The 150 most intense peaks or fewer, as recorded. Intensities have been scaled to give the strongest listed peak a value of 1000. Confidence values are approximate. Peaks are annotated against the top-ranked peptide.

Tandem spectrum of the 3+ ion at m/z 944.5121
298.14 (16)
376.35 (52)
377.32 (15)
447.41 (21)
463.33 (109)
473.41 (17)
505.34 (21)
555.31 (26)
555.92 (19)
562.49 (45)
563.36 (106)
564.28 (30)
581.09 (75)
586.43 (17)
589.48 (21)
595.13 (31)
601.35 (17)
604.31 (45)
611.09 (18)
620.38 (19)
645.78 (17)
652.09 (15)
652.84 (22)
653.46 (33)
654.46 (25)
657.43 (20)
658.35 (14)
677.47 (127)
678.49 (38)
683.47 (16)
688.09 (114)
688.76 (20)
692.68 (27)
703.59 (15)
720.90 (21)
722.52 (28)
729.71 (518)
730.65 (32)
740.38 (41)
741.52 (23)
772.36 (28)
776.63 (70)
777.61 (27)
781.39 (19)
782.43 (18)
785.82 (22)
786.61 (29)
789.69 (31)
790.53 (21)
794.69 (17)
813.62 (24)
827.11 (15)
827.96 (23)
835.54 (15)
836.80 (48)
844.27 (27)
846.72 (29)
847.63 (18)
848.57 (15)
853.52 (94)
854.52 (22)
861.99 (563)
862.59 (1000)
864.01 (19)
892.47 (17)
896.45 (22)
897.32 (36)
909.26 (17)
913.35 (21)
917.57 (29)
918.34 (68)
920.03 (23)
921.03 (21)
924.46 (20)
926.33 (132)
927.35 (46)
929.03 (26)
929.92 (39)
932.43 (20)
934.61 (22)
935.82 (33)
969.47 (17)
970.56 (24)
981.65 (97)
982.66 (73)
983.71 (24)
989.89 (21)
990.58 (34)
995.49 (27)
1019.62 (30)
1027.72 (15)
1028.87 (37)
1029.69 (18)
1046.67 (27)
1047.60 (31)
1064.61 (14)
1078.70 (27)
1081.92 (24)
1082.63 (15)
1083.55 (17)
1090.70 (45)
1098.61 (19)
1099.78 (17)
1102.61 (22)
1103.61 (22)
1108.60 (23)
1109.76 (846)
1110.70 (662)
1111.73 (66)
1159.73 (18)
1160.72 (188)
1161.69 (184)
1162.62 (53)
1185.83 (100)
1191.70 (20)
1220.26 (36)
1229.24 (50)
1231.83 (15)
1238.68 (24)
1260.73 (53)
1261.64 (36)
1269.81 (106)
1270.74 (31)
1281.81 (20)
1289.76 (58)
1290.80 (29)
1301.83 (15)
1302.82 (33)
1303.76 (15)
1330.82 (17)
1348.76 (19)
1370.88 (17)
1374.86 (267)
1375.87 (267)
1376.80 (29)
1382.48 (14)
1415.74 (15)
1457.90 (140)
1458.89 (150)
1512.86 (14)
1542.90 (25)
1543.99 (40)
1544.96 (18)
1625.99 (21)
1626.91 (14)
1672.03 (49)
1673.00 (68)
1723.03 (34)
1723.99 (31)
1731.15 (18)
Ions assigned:
376.35 y(1)+
377.32 y(1)+ 13C
463.33 y(2)+
562.49 y(3)+
653.46 b(3)+
677.47 y(4)+
678.49 y(4)+ 13C
688.09 b(10)++
722.52 b(4)-H2O+
729.71 y(12)++
776.63 y(5)+
777.61 y(5)+ 13C
813.62 y(14)++
853.52 b(5)+
854.52 b(5)+ 13C
861.99 y(15)++
926.33 y(16)++
934.61 y(7)+
981.65 b(6)+
982.66 b(6)+ 13C
1109.76 b(7)+
1110.70 b(7)+ 13C
1160.72 y(9)+
1289.76 y(10)+
1290.80 y(10)+ 13C
1374.86 b(10)+
1375.87 b(10)+ 13C
1457.90 y(12)+
1458.89 y(12)+ 13C
1542.90 b(12)+
1625.99 y(14)+
1626.91 y(14)+ 13C
1672.03 b(13)+
1723.03 y(15)+
1723.99 y(15)+ 13C
Best hit: (tmt)-YFISLQQPPAPAEPESAVDVSK(tmt)
Reliability: 99%
Theoretical neutral mass: 2830.5159 Da; Explained intensity: 54%; Backbone bonds with an ion: 14 of 21; Protein: E3 ubiquitin-protein ligase RNF25 (RNF25, Q96BH1); Protein positions: 261-282; Precursor neutral mass: 2830.514 Da

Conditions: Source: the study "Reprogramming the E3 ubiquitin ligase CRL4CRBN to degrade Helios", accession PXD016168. Sample source (organism): Homo sapiens. Sample details: run type: fraction series; strain: Jurkat; material: cells; health: T-cell acute lymphoblastic leukemia cell line; time: 4 hours; tmt channels: vehicle (DMSO) x3, ALV1 1 µM, ALV2 1 µM; fraction: 17. For digestion, trypsin was used. Run on Orbitrap Fusion Lumos, fragmented with CID. Fragment m/z values are accurate only to about 0.5.